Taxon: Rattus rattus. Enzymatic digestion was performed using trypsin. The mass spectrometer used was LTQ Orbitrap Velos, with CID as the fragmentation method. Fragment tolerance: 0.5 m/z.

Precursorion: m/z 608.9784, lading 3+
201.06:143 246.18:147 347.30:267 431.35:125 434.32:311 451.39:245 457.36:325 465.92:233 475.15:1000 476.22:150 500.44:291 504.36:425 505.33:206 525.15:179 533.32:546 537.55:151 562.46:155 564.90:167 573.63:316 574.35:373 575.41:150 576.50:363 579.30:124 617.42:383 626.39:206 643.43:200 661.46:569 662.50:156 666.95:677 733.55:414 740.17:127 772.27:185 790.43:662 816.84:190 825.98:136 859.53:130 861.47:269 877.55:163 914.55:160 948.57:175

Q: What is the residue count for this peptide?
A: Peptide length = 14 residues.

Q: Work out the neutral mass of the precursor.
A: 1823.913 Da, calculated as (m/z − 1.00728) × 3.

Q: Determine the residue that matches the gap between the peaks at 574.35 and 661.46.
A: The residue mass of serine (S) is 87.03, which matches the gap of 87.11.

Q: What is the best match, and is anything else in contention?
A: (itraq8)-EVAEQSSESVQTAR (prob. 0.99)

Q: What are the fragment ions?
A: 246.18 y2, 347.30 y3, 434.32 b1, 475.15 y4, 476.22 y4 iso1, 533.32 b2, 574.35 y5, 575.41 y5 iso1, 576.50 a3, 617.42 b9-18^2, 626.39 b9^2, 643.43 y6-18, 661.46 y6, 662.50 y6 iso1, 666.95 b10-18^2, 733.55 b4, 740.17 b11^2, 790.43 y7 or b12^2, 825.98 b13^2, 861.47 b5, 877.55 y8, 948.57 b6